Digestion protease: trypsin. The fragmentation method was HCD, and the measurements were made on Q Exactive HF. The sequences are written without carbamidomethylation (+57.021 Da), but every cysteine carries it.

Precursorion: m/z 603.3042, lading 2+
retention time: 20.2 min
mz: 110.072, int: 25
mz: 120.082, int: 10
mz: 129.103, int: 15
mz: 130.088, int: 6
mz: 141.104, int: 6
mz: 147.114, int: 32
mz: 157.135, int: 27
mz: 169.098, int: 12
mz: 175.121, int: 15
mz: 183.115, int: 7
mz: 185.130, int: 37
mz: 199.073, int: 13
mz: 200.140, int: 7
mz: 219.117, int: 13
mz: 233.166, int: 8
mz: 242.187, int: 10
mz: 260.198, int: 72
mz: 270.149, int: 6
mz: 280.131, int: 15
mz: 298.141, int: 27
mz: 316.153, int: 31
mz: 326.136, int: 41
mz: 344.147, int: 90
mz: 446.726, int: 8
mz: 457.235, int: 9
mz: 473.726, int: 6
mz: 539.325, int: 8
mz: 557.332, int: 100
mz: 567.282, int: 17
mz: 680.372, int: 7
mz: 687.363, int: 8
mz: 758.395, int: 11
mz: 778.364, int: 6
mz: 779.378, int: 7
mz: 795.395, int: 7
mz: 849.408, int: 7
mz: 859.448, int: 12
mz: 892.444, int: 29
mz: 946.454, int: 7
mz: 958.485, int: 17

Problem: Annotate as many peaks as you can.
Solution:
ion	m/z
y1	147.114
y4	567.282
y5	680.372
y6	795.395
y7	892.444
y7²⁺	446.726
b2	185.130
y1-H2O	129.103
y1-NH3	130.088
y6-NH3	778.364
a2	157.135
internal AEP-H2O	280.131
internal AEP	298.141

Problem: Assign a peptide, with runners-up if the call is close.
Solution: LAEPDIYQEK, firm

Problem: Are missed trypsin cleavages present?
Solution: It has none.

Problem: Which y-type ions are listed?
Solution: y1, y4, y5, y6 and y7.

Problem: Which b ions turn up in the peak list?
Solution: b2.

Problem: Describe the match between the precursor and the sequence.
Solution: Since the calculated m/z is 603.3061, the error works out to -3.1 ppm.